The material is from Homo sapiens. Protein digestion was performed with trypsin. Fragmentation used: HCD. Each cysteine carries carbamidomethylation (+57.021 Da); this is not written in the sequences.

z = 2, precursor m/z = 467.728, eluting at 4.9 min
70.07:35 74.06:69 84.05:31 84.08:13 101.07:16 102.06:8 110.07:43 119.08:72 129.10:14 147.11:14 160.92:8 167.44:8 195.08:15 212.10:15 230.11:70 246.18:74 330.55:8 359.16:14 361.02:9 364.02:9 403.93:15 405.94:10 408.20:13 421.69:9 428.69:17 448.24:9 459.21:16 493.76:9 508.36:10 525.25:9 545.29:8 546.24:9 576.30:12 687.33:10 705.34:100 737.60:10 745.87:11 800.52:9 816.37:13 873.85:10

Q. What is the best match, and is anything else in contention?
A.
#1 TQEQSDVK (0.99)

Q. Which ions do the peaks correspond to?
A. y1 (147.11), y2 (246.18), y4 (448.24), y5 (576.30), y6 (705.34), b2 (230.11), b3 (359.16), y1-H2O (129.10), y6-H2O (687.33), y7-NH3 (816.37), y7-H2O++ (408.20), b2-H2O (212.10), a1 (74.06), prec-NH3++ (459.21), immonium E-H2O (84.05), immonium K-NH3 (84.08), immonium Q (101.07), immonium E (102.06)